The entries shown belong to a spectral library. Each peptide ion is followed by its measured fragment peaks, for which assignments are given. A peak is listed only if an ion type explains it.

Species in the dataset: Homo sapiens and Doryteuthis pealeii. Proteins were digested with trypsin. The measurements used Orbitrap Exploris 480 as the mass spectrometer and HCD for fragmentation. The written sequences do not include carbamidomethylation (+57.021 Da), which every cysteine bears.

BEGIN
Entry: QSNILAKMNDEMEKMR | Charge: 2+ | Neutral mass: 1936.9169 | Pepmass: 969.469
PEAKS
960.954   100 prec-NH3++
1382.620   86 y11
1183.488   76 y9
1311.581   66 y10
1495.704   55 y12
960.458   40 prec-H2O++
1052.445   35 y8
443.224   35 b4
330.140   35 b3
426.197   33 b4-NH3
823.378   32 y6
216.097   30 b2
175.119   22 y1
313.114   19 b3-NH3
415.229   15 a4
312.130   15 b3-H2O
425.214   15 b4-H2O
539.281   14 b5-NH3
434.253   14 y3
315.166   13 int SNI
200.139   11 int AK
694.335   11 y5
691.812   11 y11++
861.916   10 y14++
938.404   8 y7
656.294   8 y10++
202.081   7 int SN
627.346   7 b6
748.356   7 y12++
198.087   7 b2-H2O
556.308   7 b5
610.320   7 b6-NH3
228.134   7 int NI
1365.584   7 y11-NH3
1608.794   7 y13
805.397   6 y13++ isotope
306.159   6 y2
1478.679   6 y12-NH3
538.298   6 b5-H2O
609.334   6 b6-H2O
905.440   6 y15++
869.458   5 b8-NH3
1166.456   5 y9-NH3
1035.416   5 y8-NH3
1295.570   5 y10-NH3 isotope
428.250   5 int SNIL
1294.562   5 y10-NH3
199.071   4 b2-NH3
528.314   4 a5
563.295   4 y4
1115.548   4 b10
1722.836   4 y14
341.217   3 int NIL
886.474   3 b8
804.894   3 y13++
1097.543   3 b10-H2O
1098.529   3 b10-NH3
188.103   3 a2
END
Reliability: firm, 99%

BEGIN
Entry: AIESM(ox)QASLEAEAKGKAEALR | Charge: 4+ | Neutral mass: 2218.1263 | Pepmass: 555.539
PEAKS
157.133   100 a2
736.905   47 y14++
744.434   40 y7
175.119   38 y1
572.327   37 y11++
185.128   30 b2
636.848   29 y12++
772.425   29 y15++
159.076   25 int AS
693.391   21 y13++
827.942   18 y16-NH3++
559.319   15 y5
943.566   15 y9
472.286   14 y9++
836.453   13 y16++
173.128   12 int SL-CO
872.528   11 y8
363.133   11 int SM(ox)Q
627.842   10 y12-H2O++
201.123   8 int SL
536.807   8 y10++
1072.609   8 y10
235.074   8 int SM(ox)
200.139   7 int AK
200.103   7 int QA
436.768   7 y8++
158.092   7 y1-NH3
1143.645   7 y11
359.238   6 y3
271.175   6 y2-NH3
201.087   6 int EA
763.420   5 y15-H2O++
243.134   5 int IE
827.449   5 y16-H2O++
276.101   5 int M(ox)Q
314.171   5 b3
676.295   5 b6
215.139   5 int IE-CO
183.076   5 int EA-H2O
1272.688   4 y12
183.113   4 int SL-H2O
401.200   4 b4
END
Reliability: firm, 99%

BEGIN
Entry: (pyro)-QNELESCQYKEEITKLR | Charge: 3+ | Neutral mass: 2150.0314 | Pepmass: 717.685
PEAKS
355.124   100 b3
777.899   100 y12++
842.420   82 y13++
888.512   47 y7
833.915   45 y13-H2O++ isotope
833.415   39 y13-H2O++
226.082   36 b2
338.097   36 b3-NH3
1016.607   32 y8
517.344   29 y4
898.961   28 y14++
1179.670   27 y9
734.383   25 y11++
759.470   25 y6
327.129   24 a3
175.118   23 y1
630.428   21 y5
468.208   18 b4
243.133   14 int EL
645.858   13 y10-NH3++
209.055   12 b2-NH3
376.127   11 int SCQ
769.389   11 y12-NH3++
215.138   11 int IT
508.807   11 y8++
416.297   11 y3
440.213   10 a4
590.339   10 y9++
288.202   10 y2
248.069   8 int SC
1307.728   8 y10
197.128   8 int IT-H2O
289.096   8 int CQ
645.363   7 y10-H2O++
768.895   6 y12-H2O++
954.978   6 y15-NH3++
451.180   6 b4-NH3
654.368   6 y10++
963.985   5 y15++ isotope
198.087   5 a2
597.250   5 b5
954.476   5 y15-H2O++
725.872   5 y11-NH3++
539.191   5 int SCQY
292.165   5 int YK
337.114   4 b3-H2O
963.481   4 y15++
225.123   4 int EL-H2O
870.504   3 y7-H2O
505.169   3 int ESCQ
450.197   3 b4-H2O
1290.704   3 y10-NH3
889.958   3 y14-H2O++
599.978   3 y14+++ isotope
890.447   3 y14-NH3++
315.718   2 y5++
1521.609   2 b12
208.071   2 b2-H2O
371.234   2 y6-H2O++
259.176   2 y4++
244.092   2 int NE
220.075   2 int SC-CO
230.150   2 int TK
599.643   2 y14+++
725.379   2 y11-H2O++
END
Reliability: firm, 99%

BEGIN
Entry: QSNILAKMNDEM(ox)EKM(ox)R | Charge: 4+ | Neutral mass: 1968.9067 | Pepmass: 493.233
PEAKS
576.243   100 y9-CH4SO++
313.113   85 b3-NH3
425.213   77 b4-H2O
608.243   70 y9++
675.809   67 y11-CH4SO++
640.290   65 y10-CH4SO++
175.118   57 y1
312.130   51 b3-H2O
510.723   49 y8-CH4SO++
199.071   46 b2-NH3
538.297   37 b5-H2O
708.309   36 y5-H2O
672.290   35 y10++
707.808   33 y11++
542.721   31 y8++
1020.440   30 y8-CH4SO
426.198   30 b4-NH3
472.209   27 y11+++
1151.479   27 y9-CH4SO
732.350   26 y12-CH4SO++
662.328   25 y5-CH4SO
428.189   24 y6++
609.338   24 b6-H2O
488.979   23 prec-NH3++++
515.293   23 y4-CH4SO
579.290   23 y4
322.154   23 y2
450.249   23 y3
510.235   22 y12+++ isotope
509.901   20 y12+++
386.250   20 y3-CH4SO
448.529   19 y10+++
396.189   18 y6-CH4SO++
258.157   18 y2-CH4SO
791.371   18 y6-CH4SO
906.395   17 y7-CH4SO
198.087   17 b2-H2O
419.181   17 y6-H2O++
485.701   16 y7++
764.849   16 y12++ isotope
764.348   14 y12++
363.666   14 y5++
216.097   14 b2
726.325   14 y5
331.667   14 y5-CH4SO++
549.273   13 b10-H2O++
1084.438   13 y8
453.701   13 y7-CH4SO++
315.166   13 int SNI
855.362   12 y6
END
Reliability: firm, 99%